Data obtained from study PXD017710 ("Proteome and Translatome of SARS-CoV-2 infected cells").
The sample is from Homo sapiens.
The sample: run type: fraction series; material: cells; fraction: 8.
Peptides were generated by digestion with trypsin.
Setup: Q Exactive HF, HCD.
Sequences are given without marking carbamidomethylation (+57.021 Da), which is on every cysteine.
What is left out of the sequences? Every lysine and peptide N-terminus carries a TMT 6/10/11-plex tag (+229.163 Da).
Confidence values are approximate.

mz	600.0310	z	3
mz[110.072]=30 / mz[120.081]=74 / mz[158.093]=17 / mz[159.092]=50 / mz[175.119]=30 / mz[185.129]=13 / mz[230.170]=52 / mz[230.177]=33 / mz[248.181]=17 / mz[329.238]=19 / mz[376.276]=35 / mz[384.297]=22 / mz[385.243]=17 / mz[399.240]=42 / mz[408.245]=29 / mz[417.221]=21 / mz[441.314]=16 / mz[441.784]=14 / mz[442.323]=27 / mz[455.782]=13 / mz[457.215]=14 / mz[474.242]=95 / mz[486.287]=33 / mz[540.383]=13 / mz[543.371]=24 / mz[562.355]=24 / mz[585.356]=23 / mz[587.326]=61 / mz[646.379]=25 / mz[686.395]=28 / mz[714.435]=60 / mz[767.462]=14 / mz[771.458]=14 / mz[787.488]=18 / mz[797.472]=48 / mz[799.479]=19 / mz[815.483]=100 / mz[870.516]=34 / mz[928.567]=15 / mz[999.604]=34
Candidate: VLTGNTIALVLGGGGAR (confidence 99%)
PTMs: only the fixed ones; Calculated monoisotopic mass: 1797.0675 Da; Share of listed intensity explained: 57%; Backbone bonds with an ion: 12 of 16; Observed mass: 1797.071 Da
Annotated peaks: 815.483 b6 | 474.242 y6 | 587.326 y7 | 714.435 b5 | 230.170 intact tag | 797.472 b6-H2O | 999.604 b8 | 870.516 y10 | 175.119 y1 | 686.395 y8 | 442.323 b2 | 543.371 b3 | 417.221 y5 | 329.238 b1 | 799.479 y9 | 787.488 a6 | 158.093 y1-NH3 | 928.567 b7 | 457.215 y6-NH3 | 185.129 internal-IA